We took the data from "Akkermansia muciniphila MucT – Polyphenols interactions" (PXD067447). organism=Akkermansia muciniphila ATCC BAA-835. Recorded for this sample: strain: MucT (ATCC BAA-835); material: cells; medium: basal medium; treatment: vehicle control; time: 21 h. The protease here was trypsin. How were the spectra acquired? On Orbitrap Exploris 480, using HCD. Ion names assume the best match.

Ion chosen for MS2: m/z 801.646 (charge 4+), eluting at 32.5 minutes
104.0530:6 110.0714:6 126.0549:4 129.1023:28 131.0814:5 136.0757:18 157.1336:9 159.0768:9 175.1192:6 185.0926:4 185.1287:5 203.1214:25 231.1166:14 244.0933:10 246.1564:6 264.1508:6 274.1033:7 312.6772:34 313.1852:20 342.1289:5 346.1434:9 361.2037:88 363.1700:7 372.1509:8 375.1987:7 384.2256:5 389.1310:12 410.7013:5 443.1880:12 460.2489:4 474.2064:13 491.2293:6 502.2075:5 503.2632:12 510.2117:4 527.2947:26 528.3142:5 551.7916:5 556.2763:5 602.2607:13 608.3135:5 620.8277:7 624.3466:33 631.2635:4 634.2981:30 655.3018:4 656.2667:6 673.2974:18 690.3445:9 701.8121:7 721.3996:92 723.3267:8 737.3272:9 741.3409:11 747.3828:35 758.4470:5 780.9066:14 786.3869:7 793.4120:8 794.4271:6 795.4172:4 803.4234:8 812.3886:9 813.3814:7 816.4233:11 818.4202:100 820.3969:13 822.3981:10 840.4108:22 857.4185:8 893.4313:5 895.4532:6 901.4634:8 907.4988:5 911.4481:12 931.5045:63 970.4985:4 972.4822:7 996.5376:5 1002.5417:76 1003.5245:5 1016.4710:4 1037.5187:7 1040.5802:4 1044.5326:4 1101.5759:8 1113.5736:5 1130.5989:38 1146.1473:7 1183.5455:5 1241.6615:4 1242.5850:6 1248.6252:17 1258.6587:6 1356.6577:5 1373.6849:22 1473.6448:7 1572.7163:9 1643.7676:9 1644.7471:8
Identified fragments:
175.1192,y1
527.2947,y5
264.1508,y5++
624.3466,y6
312.6772,y6++
721.3996,y7
361.2037,y7++
907.4988,y9
1248.6252,y12
780.9066,y15++
816.4233,y16++
159.0768,b2
274.1033,b3
389.1310,b4
631.2635,b6
701.8121,b13++
1473.6448,b14
737.3272,b14++
1572.7163,b15
1643.7676,b16
813.3814,b16-H2O++
1183.5455,b23-H2O++
131.0814,a2
313.1852,int PSK
342.1289,int PED
384.2256,int APSK
110.0714,imm H
136.0757,imm Y
Top hit: TGDDLESLYHEAAAVAPSKPEDSVPPPSAPR 99%
PTMs: none | Elemental formula: C139H215N37O50 | Calculated mass: 3202.5419 Da | Cleavages seen: 14 of 30 | Protein match: Cell divisionFtsK/SpoIIIE (Amuc_2076, B2UPB4) | Location: 230-260 | Organism: Akkermansia muciniphila | Residues whose order the peaks leave open: T1-G2, L5-E6, S7-A13, P17-K19, P20-D22, S23-V24, P27-P30